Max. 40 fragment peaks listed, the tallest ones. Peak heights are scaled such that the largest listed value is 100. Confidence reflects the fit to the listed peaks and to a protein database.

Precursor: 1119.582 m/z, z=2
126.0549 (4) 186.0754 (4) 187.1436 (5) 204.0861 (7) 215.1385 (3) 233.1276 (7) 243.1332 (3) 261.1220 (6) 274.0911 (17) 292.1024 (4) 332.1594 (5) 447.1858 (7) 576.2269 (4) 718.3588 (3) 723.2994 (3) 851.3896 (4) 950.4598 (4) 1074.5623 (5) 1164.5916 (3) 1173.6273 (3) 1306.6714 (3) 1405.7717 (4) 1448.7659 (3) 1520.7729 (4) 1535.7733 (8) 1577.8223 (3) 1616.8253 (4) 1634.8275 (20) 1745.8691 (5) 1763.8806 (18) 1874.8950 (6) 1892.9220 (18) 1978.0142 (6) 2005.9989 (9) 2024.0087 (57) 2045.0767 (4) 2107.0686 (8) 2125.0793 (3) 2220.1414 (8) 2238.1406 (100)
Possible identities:
1. LTPYADEFKVKIDQTVEEL [0.99]
Modified residues: none; Molecular formula: C102H160N22O34; Calculated mass: 2237.1467 Da; Share of listed intensity explained: 67%; Backbone bonds with an ion: 10 of 18; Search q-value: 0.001; Source protein: Apolipoprotein A-IV (APOA4, P06727); Taxon: Homo sapiens
Peak identities: {"y6": 718.3588, "y9 +KID": 1074.5623, "y10 +V": 1173.6273, "y13 +EFK": 1577.8223, "y15 +AD": 1763.8806, "y17 +PY": 2024.0087, "y18 +T": 2125.0793, "b2 +LT": 215.1385, "b10": 1164.5916, "b12 +KI": 1405.7717, "b13 +D": 1520.7729, "b17": 1978.0142, "b18 +E": 2107.0686, "y2-H2O": 243.1332, "y15-H2O": 1745.8691, "y17-H2O": 2005.9989, "a2": 187.1436, "parent": 2238.1406, "internal PYA": 332.1594, "internal PYAD": 447.1858, "internal PYADE": 576.2269, "internal PYADEF": 723.2994}

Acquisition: The analysed material came from Homo sapiens. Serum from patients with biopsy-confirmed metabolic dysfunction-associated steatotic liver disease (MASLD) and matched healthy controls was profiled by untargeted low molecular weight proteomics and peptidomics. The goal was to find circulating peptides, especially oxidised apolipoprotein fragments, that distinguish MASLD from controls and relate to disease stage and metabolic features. Measurement was carried out with no protease digestion. Spectrometer: Q Exactive.